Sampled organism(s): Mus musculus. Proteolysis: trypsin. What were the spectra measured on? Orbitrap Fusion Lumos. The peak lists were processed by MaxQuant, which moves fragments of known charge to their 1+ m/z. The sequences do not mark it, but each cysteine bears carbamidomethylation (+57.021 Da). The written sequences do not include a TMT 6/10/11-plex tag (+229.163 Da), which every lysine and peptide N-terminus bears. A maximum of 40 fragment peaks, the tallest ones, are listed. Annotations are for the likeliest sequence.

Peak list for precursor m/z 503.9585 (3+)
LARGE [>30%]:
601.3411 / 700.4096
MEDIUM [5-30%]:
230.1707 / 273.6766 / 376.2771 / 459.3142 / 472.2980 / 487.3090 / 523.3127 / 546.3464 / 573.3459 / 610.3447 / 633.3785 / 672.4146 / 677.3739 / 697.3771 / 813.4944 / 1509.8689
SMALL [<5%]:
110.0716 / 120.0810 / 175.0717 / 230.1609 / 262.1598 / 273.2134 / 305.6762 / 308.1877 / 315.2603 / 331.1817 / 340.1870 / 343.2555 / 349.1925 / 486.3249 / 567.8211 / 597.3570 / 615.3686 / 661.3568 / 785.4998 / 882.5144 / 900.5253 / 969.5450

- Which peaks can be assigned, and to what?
  * 376.2771 = y1+
* 523.3127 = y2+
* 262.1598 = y2++
* 610.3447 = y3+
* 305.6762 = y3++
* 697.3771 = y4+
* 349.1925 = y4++
* 343.2555 = b1+
* 472.2980 = b2+
* 601.3411 = b3+
* 700.4096 = b4+
* 813.4944 = b5+
* 900.5253 = b6+
* 459.3142 = y2-CH4SO+
* 230.1609 = y2-CH4SO++
* 546.3464 = y3-CH4SO+
* 273.6766 = y3-CH4SO++
* 633.3785 = y4-CH4SO+
* 340.1870 = y4-H2O++
* 882.5144 = b6-H2O+
* 969.5450 = b7-H2O+
* 315.2603 = a1+
* 573.3459 = a3+
* 672.4146 = a4+
* 785.4998 = a5+
* 1509.8689 = precursor+
* 175.0717 = SS internal
* 230.1707 = tag ion

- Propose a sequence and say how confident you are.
  LEQ(deam)VLSSM(ox)K - 0.99

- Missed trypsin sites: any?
  No missed sites.

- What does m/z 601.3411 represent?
  That peak, m/z 601.3411, is b3+: the first 3 residues (LEQ), charge 1+.

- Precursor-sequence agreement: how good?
  Referenced to the computed m/z of 503.9581, the error is +0.7 ppm.